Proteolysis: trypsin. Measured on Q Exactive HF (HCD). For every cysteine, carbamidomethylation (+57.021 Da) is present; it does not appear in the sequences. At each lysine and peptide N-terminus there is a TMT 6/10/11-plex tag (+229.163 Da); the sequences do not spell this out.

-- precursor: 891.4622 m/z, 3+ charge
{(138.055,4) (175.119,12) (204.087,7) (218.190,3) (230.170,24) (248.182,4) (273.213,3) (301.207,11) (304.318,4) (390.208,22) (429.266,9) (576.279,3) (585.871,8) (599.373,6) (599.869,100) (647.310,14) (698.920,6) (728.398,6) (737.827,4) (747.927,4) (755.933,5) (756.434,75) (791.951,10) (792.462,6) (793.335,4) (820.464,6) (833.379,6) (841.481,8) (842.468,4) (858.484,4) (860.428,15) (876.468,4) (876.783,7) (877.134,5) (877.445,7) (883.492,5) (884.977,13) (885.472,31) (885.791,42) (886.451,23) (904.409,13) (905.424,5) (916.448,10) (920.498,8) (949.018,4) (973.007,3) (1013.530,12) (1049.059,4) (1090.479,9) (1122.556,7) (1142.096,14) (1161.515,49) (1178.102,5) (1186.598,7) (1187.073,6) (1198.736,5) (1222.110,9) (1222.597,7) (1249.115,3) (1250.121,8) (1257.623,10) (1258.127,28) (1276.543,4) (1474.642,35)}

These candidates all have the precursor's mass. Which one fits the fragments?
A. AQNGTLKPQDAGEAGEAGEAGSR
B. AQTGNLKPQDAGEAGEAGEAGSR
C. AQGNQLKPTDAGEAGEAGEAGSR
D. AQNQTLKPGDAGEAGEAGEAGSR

C, that is, AQGNQLKPTDAGEAGEAGEAGSR. Match counts for b and y ions: 23 for A, 23 for B, 31 for C and 23 for D.

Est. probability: 0.99
Annotation: 175.119 -> y1, 230.170 -> intact tag, 273.213 -> a1, 301.207 -> b1, 390.208 -> y4, 429.266 -> b2, 576.279 -> y6, 599.869 -> b7²⁺, 647.310 -> y7, 698.920 -> b9²⁺, 728.398 -> b5, 737.827 -> y16²⁺, 747.927 -> b10-NH3²⁺, 756.434 -> b10²⁺, 791.951 -> b11²⁺, 820.464 -> b12²⁺, 833.379 -> y9, 841.481 -> b6, 876.468 -> b13-NH3²⁺, 884.977 -> b13²⁺, 885.472 -> precursor-H2O³⁺, 885.791 -> precursor-NH3³⁺, 904.409 -> y10, 916.448 -> y17²⁺, 920.498 -> b14²⁺, 949.018 -> b15²⁺, 973.007 -> y18²⁺, 1013.530 -> b16²⁺, 1049.059 -> b17²⁺, 1090.479 -> y12, 1122.556 -> y21²⁺, 1142.096 -> b19²⁺, 1161.515 -> y13, 1186.598 -> y22²⁺, 1198.736 -> b7, 1276.543 -> y14, 1474.642 -> y16